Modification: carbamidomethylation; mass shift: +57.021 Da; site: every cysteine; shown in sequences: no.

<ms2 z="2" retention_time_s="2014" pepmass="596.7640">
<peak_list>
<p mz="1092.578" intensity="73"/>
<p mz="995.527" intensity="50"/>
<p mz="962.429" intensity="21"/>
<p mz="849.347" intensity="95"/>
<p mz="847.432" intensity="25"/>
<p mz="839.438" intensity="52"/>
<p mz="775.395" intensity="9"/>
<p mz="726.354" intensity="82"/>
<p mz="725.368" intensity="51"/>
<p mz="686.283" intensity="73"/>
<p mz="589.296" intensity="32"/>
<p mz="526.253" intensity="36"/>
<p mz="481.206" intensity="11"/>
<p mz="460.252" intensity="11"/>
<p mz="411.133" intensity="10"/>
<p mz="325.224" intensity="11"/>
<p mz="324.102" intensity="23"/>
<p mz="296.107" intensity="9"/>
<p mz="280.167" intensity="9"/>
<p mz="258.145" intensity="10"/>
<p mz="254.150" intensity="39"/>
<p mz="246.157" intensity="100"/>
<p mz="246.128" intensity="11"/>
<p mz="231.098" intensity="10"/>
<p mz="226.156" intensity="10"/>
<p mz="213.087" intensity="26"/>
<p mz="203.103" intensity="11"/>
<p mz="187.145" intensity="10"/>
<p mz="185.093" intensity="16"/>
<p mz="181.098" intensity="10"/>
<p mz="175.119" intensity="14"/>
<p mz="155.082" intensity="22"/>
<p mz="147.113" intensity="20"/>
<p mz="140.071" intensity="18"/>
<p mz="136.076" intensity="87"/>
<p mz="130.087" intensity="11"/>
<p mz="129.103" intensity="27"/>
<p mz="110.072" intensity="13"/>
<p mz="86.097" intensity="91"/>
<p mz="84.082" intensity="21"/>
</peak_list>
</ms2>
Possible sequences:
  ETIYCYSEK - 99%
Theoretical neutral mass: 1191.5118 Da | Precursor error: +1.4 ppm | Matched intensity: 44% | Neutral mass: 1191.513 Da
Fragment matches:
147.113	y1
526.253	y4
686.283	y5
849.347	y6
962.429	y7
231.098	b2
129.103	y1-H2O
130.087	y1-NH3
258.145	y2-H2O
213.087	b2-H2O
203.103	a2
411.133	int(CYS)
84.082	imm(K-NH3)
86.097	imm(L/I)
136.076	imm(Y)

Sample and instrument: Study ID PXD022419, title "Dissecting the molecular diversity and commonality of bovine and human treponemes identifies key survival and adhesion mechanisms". The protease here was trypsin. Which instrument? Q Exactive.